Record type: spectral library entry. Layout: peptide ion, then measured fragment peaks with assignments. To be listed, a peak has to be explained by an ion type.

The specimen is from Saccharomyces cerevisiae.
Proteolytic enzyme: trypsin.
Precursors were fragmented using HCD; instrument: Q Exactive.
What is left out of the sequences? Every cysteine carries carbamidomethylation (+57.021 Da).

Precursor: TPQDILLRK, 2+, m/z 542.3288
#1 84.045;16 = Q-NH3 immonium
#2 84.081;17 = K-NH3 immonium
#3 86.097;100 = L/I immonium
#4 101.071;18 = Q immonium
#5 129.102;24 = y1-H2O
#6 130.086;8 = y1-NH3
#7 147.112;15 = y1
#8 171.112;27 = a2
#9 199.107;12 = b2
#10 199.180;27 = internal-IL-CO
#11 226.118;12 = internal-PQ
#12 227.175;14 = internal-IL
#13 303.212;7 = y2
#14 341.144;9 = internal-PQD
#15 416.295;6 = y3
#16 434.271;7 = y7-H2O++
#17 434.769;12 = y7-NH3++
#18 442.190;8 = b4
#19 491.804;47 = y8++
#20 529.382;16 = y4
#21 642.464;16 = y5
#22 757.489;31 = y6
#23 885.550;18 = y7
How sure: near certain, 99%